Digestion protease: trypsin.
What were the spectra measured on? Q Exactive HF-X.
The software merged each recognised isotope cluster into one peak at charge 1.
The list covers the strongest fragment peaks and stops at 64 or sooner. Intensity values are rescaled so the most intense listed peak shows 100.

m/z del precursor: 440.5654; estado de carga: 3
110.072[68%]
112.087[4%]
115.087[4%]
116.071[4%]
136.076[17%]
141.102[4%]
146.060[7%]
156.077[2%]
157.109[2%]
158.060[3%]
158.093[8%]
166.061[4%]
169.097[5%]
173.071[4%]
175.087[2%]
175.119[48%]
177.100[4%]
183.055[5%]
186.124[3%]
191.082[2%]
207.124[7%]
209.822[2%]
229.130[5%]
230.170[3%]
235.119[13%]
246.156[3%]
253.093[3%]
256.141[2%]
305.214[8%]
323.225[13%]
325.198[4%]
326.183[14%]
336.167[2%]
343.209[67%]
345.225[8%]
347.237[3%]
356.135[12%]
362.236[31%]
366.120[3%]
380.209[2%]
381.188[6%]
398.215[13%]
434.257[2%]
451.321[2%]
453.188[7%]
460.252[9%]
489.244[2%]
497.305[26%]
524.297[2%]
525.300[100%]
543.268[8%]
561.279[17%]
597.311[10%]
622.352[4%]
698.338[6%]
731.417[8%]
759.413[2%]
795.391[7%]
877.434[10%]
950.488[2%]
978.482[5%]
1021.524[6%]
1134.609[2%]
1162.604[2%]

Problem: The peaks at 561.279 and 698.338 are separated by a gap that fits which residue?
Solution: A difference of 137.059 is observed; it matches histidine (H), residue mass 137.059.

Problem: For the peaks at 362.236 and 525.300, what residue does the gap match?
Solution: Difference 163.064, in line with tyrosine (Y) (residue mass 163.063).

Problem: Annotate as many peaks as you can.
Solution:
175.119  y1 +R
246.156  y2 +A
343.209  y3 +P
561.279  y4 +W(+31.99)
698.338  y5 +H
795.391  y6 +P
362.236  b1 +(+304.21)-G
525.300  b2 +Y
622.352  b3 +P
759.413  b4 +H
380.209  b4 2+
489.244  b5 2+ +W(+31.99)
157.109  y1-H2O
158.093  y1-NH3
229.130  y2-NH3
325.198  y3-H2O
326.183  y3-NH3
543.268  y4-H2O
497.305  a2
731.417  a4
141.102  PA-CO internal
169.097  PA internal
207.124  PH-CO internal
235.119  PH internal
356.135  HW(+31.99) internal
453.188  PHW(+31.99) internal
110.072  imm(H)
112.087  imm(R-NH3)
136.076  imm(Y)
305.214  cleaved tag

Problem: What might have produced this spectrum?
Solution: (+304.21)-GYPHW(+31.99)PAR
Estimated confidence: 90%

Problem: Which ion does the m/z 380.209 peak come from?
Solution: The ion at m/z 380.209 is b4 2+, corresponding to the first 4 residues (GYPH), charge 2+.

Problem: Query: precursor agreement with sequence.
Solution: Computed m/z 440.5654, giving 0.0 ppm error.

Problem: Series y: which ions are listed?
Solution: y1, y2, y3, y4, y5 and y6.